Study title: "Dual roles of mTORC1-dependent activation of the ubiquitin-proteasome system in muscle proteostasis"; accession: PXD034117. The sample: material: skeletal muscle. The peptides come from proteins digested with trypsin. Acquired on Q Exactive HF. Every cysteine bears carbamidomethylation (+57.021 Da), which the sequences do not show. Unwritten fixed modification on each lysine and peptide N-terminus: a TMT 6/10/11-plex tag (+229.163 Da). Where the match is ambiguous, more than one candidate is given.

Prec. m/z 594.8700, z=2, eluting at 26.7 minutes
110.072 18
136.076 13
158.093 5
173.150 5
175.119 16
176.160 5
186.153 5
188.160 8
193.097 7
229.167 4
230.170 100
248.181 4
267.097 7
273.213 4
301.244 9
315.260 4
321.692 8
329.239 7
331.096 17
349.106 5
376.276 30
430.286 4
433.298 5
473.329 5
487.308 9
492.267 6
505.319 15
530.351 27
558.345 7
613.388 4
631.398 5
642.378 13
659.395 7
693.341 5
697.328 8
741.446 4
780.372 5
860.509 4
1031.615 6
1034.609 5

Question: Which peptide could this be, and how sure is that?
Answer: VGTATPGK (highly likely, 90%)

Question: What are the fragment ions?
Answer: 376.276 y1; 433.298 y2; 530.351 y3; 631.398 y4; 860.509 y7; 329.239 b1; 487.308 b3; 558.345 b4; 659.395 b5; 613.388 y4-H2O; 301.244 a1; 230.170 intact tag

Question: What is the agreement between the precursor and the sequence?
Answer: Computed m/z 594.8713, giving -2.1 ppm error.

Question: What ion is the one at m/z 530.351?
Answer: m/z 530.351 = y3; the last 3 residues (PGK), charge 1+.

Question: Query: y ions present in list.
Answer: y1, y2, y3, y4 and y7.